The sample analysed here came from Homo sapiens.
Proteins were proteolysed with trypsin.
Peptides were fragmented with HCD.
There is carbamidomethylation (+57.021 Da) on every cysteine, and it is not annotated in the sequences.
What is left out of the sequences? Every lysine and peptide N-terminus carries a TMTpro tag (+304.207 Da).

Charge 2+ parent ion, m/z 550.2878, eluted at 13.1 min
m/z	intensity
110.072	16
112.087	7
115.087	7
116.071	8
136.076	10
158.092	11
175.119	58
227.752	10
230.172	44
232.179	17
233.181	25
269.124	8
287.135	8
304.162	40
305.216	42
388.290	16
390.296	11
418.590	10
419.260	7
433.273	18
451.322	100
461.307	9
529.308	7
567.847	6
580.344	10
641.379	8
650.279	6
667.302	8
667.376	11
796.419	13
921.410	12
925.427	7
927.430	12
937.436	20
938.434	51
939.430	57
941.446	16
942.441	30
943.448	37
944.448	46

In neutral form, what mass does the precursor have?
1098.561 Da [(m/z − 1.00728) × 2].

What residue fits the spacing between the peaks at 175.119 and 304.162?
The two peaks differ by 129.043; this matches glutamate (E), residue mass 129.043.

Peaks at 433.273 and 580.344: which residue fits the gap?
The residue mass of phenylalanine (F) is 147.068, which matches the gap of 147.071.

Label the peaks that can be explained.
175.119: y1, 304.162: y2, 667.302: y5, 433.273: b2, 580.344: b3, 796.419: b5, 158.092: y1-NH3, 287.135: y2-NH3, 650.279: y5-NH3, 112.087: R-NH3 immonium, 305.216: cleaved tag

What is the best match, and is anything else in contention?
AGFESER
Estimated probability: 0.90